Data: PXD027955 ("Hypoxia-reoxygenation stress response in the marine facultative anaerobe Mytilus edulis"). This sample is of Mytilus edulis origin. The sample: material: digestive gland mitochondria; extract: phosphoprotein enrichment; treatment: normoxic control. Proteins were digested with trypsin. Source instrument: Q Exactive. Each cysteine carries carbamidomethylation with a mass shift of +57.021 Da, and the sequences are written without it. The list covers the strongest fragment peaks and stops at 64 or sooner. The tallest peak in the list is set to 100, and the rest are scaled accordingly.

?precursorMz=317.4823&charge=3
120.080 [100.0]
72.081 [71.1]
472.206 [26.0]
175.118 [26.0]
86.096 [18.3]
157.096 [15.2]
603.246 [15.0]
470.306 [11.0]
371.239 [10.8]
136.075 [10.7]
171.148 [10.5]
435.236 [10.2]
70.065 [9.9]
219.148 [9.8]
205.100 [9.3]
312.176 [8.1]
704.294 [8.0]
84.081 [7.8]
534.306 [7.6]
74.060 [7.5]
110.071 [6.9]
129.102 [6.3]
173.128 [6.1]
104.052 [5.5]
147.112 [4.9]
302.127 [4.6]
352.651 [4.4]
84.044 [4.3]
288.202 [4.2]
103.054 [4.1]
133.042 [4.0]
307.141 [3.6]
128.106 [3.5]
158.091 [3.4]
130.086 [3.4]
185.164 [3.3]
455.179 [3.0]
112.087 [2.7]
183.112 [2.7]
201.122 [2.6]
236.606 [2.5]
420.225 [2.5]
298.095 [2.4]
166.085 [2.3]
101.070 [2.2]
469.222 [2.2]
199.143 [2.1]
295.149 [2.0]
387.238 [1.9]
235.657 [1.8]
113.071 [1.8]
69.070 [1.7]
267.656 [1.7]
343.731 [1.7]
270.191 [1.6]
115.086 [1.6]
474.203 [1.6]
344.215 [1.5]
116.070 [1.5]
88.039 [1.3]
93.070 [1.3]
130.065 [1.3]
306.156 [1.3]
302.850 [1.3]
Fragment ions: 175.118 -> y(1) +R; 312.176 -> y(2) +H; 472.206 -> y(3) +C; 236.606 -> y(3)²⁺; 603.246 -> y(4) +M; 302.127 -> y(4)²⁺; 704.294 -> y(5) +T; 352.651 -> y(5)²⁺; 158.091 -> y(1)-NH3; 295.149 -> y(2)-NH3; 455.179 -> y(3)-NH3; 219.148 -> a(2); 173.128 -> int. VT-CO; 183.112 -> int. VT-H2O; 201.122 -> int. VT; 298.095 -> int. CH; 72.081 -> Imm-V; 74.060 -> Imm-T; 104.052 -> Imm-M; 110.071 -> Imm-H; 112.087 -> Imm-R-NH3; 120.080 -> Imm-F; 133.042 -> Imm-C(cam)
Peptide: FVTMCHR - high
Bond coverage: 5 of 6 | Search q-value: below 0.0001 | Observed mass: 949.425 Da